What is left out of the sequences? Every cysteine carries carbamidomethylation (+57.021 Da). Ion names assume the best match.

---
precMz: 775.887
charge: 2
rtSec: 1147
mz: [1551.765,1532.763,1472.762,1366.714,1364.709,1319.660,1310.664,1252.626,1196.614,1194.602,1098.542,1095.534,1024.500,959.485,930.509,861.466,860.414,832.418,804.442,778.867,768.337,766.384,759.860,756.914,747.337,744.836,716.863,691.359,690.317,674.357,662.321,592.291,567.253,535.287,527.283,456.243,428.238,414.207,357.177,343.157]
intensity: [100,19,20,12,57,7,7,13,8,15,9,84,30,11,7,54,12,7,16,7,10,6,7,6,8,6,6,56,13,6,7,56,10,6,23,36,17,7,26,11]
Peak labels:
y6 592.291
y12 1194.602
y14 +IG 1364.709
b4 357.177
b10 959.485
Peptide call: ADIGIAM(ox)GITGSDVSK
Confidence: 0.60
Neutral mass: 1549.759 Da

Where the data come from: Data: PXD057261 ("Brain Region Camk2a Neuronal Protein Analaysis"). The sample is from Mus musculus. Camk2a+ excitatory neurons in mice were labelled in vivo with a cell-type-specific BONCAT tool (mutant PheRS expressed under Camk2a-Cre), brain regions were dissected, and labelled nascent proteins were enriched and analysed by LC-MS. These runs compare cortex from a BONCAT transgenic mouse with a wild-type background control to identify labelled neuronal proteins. Experimental condition: extract: BONCAT-labelled protein enrichment (DBCO beads). enzyme=trypsin. MS/MS acquired on timsTOF Pro.